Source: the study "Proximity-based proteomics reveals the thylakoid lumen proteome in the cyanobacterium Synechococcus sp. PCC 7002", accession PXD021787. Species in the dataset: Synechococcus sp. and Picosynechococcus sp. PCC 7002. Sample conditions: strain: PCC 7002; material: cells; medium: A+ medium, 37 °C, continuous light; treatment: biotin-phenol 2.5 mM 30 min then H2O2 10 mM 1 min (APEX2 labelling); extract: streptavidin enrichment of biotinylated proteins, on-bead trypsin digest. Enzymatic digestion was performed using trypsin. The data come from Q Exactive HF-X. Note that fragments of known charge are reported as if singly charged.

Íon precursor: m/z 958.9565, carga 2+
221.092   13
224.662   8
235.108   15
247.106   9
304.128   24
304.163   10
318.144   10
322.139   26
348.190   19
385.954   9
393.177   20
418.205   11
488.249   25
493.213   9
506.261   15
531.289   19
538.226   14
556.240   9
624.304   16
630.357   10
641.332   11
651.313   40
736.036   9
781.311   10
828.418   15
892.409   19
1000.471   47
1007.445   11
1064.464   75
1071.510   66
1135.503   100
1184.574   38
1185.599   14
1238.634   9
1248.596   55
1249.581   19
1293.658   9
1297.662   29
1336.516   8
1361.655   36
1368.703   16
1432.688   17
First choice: YGTYALIAGDM[Oxidation]DVLNER - almost certain
Modified residues: oxidation on M11 | Calculated monoisotopic mass: 1915.8986 Da | Matched intensity: 71% | Order not shown by the fragments: Y1-G2, Y4-A5, M11-D12, E16-R17
Assignments: 1135.503 y10 | 1064.464 y9 | 1071.510 y10-CH4SO | 1248.596 y11 | 1000.471 y9-CH4SO | 651.313 b6-H2O | 1361.655 y12 | 322.139 b3 | 304.128 b3-H2O | 393.177 GTYA internal | 892.409 y7 | 531.289 y4 | 348.190 YAL internal | 1368.703 y13-CH4SO | 828.418 y7-CH4SO | 235.108 YA internal | 538.226 b5-H2O | 221.092 b2 | 1007.445 y8 | 418.205 y3 | 630.357 y5 | 304.163 y2 | 556.240 b5